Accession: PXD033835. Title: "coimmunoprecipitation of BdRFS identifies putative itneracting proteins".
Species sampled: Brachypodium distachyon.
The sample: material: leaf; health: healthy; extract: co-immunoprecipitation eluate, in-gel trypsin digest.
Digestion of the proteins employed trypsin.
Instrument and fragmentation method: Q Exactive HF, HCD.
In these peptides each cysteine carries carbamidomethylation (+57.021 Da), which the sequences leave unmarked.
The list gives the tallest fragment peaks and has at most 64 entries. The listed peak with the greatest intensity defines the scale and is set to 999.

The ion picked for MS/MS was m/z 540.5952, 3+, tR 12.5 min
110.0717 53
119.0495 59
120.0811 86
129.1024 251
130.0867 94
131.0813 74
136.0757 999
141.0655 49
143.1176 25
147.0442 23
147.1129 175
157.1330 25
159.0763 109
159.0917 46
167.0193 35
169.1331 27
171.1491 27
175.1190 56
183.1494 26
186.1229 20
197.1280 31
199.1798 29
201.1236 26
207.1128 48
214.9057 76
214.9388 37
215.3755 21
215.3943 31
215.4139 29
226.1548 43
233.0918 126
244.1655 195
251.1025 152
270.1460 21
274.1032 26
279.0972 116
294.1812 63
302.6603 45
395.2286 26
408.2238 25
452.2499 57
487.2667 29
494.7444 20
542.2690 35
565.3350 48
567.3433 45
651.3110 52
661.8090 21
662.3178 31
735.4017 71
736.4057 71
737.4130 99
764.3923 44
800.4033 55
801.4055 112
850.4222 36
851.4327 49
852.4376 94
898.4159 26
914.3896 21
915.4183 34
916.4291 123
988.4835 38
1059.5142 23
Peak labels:
- H immonium, 110.0717
- F immonium, 120.0811
- y1-H2O, 129.1024
- y1-NH3, 130.0867
- a2, 131.0813
- b2-H2O, 141.0655
- y1, 147.1129
- b2, 159.0763
- b3, 274.1032
- y2, 294.1812
- y4, 408.2238
- y9 2+, 494.7444
- y6, 651.3110
- y7, 764.3923
- y9, 988.4835
- y10, 1059.5142
Ranked matches:
1) TGDSSLASHINEGGFK (high, 99%)
Formula: C68H106N20O26; Theoretical neutral mass: 1618.7587 Da; Error: +3.1 ppm; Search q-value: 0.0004; Protein: ABC transporter domain-containing protein (LOC100830659, I1H5U6); Protein positions: 286-301; Taxon: Brachypodium distachyon; Neutral mass: 1618.764 Da; Order not fixed by the main ion series: T1-G2, S4-L6, S8-H9, N11-E12